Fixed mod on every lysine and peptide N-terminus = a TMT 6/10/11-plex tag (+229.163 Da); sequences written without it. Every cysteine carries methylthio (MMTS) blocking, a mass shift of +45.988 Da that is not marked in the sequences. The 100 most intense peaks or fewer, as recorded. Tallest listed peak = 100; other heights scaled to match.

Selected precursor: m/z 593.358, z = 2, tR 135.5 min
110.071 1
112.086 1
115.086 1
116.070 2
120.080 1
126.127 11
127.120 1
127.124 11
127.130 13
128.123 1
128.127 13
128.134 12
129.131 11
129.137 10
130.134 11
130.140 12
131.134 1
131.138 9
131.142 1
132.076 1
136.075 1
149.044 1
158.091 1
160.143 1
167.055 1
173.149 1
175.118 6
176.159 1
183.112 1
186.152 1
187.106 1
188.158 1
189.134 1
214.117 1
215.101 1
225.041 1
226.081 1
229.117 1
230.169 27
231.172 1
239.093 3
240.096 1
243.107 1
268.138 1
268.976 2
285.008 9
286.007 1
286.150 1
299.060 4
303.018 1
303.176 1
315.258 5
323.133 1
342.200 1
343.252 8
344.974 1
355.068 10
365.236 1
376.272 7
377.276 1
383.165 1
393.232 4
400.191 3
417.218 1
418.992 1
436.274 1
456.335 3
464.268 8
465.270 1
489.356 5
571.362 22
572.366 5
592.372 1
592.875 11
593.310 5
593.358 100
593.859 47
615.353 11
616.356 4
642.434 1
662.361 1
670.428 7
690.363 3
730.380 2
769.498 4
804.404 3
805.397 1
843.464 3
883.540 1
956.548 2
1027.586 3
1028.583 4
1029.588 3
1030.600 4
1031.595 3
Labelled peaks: 175.12 y1; 303.18 y2; 417.22 y3; 615.35 y5; 730.38 y6; 843.46 y7; 343.25 b1; 456.34 b2; 571.36 b3; 670.43 b4; 769.50 b5; 883.54 b6; 158.09 y1-NH3; 286.15 y2-NH3; 400.19 y3-NH3; 315.26 a1; 642.43 a4; 593.36 prec(2+); 112.09 immonium R-NH3; 230.17 tag ion; 126.13 reporter ion; 127.12 reporter ion; 127.12 reporter ion; 127.13 reporter ion; 128.12 reporter ion; 128.13 reporter ion; 128.13 reporter ion; 129.13 reporter ion; 129.14 reporter ion; 130.13 reporter ion; 130.14 reporter ion; 131.13 reporter ion; 131.14 reporter ion; 131.14 reporter ion; 231.17 tag ion M+1; 572.37 b3 M+1; 593.86 prec(2+) M+1; 616.36 y5 M+1
Peptide: LLDVVNQR (99%)
Modifications: only the fixed ones
Explained intensity: 75%
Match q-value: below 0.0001
Taxon: Rattus norvegicus
Observed mass: 1184.701 Da

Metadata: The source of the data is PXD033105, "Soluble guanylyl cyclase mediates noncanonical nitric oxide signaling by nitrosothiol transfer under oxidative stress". The study's record names Mus musculus and Rattus norvegicus. The study asks how soluble guanylyl cyclase (GC1) alpha subunit transfers nitrosothiols to other proteins (transnitrosation) under oxidative stress, including to oxidized thioredoxin 1 and RhoA. Cysteine S-nitrosation targets were identified by TMT-labelled quantitative proteomics with biotin-switch enrichment of modified peptides. Digestion protease: trypsin. MS/MS acquired on Q Exactive HF.